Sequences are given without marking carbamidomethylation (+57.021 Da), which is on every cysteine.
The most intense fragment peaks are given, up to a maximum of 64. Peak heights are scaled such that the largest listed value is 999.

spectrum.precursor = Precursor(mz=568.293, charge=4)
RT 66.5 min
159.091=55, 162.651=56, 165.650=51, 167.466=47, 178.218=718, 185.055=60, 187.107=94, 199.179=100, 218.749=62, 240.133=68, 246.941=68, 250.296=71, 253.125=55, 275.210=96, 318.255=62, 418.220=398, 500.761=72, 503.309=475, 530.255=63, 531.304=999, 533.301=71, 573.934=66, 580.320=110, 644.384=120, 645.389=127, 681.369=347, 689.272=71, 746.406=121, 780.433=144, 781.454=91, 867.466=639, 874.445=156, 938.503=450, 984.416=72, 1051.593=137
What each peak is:
187.107,internal-SV
418.220,b3
503.309,a4
531.304,b4
580.320,y3
644.384,b5
681.369,y4
780.433,y5
867.466,y6
874.445,b7
938.503,y7
1051.593,y8
Plausible peptides: {"RFNLIDDSSGNLASVTYK[GG]R": "confident, 99%"}
Modified residues: a diglycine remnant of ubiquitin on K18
Molecular formula: C97H156N30O33
Monoisotopic mass: 2269.1451 Da
Bond coverage: 10 of 18
Source protein: Sodium-dependent neutral amino acid transporter B(0)AT2 (SLC6A15, Q9H2J7)
Observed mass: 2269.143 Da

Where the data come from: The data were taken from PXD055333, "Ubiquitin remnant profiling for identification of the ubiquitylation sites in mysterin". Source organism: Homo sapiens. Sample details: strain: HEK293T; material: cells; genotype: mysterin ATPase mutant (K2426A/K2775A) overexpression; extract: K-ε-GG ubiquitin remnant peptide enrichment. Enzymatic digestion was performed using trypsin. Spectra from Orbitrap Fusion Lumos, fragmentation method HCD.